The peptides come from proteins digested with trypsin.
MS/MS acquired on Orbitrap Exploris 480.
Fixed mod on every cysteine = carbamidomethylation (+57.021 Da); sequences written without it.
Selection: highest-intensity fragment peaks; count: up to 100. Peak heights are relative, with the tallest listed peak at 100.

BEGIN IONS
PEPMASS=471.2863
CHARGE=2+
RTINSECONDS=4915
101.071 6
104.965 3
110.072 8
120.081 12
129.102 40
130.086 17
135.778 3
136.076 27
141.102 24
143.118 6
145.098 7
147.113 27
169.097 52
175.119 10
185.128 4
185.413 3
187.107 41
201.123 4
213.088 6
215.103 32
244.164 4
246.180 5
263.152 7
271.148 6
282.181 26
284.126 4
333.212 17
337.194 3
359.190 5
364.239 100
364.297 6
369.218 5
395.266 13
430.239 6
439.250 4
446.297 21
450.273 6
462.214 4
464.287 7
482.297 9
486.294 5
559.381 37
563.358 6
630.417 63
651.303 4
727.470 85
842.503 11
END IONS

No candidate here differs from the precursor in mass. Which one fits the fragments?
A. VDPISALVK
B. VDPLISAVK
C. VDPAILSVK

C, that is, VDPAILSVK. Matched fragment ions of the b and y series: 7 for A, 7 for B and 10 for C.

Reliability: 99%
Fragment matches: y1 147.113 | y2 246.180 | y3 333.212 | y4 446.297 | y5 559.381 | y6 630.417 | y7 727.470 | y7++ 364.239 | y8 842.503 | b2 215.103 | y1-H2O 129.102 | y1-NH3 130.086 | a2 187.107 | int PA-CO 141.102 | int PA 169.097 | int AI 185.128 | int LS 201.123 | int DP 213.088 | int PAI 282.181 | int DPA 284.126 | int PAIL 395.266 | int PAILS 482.297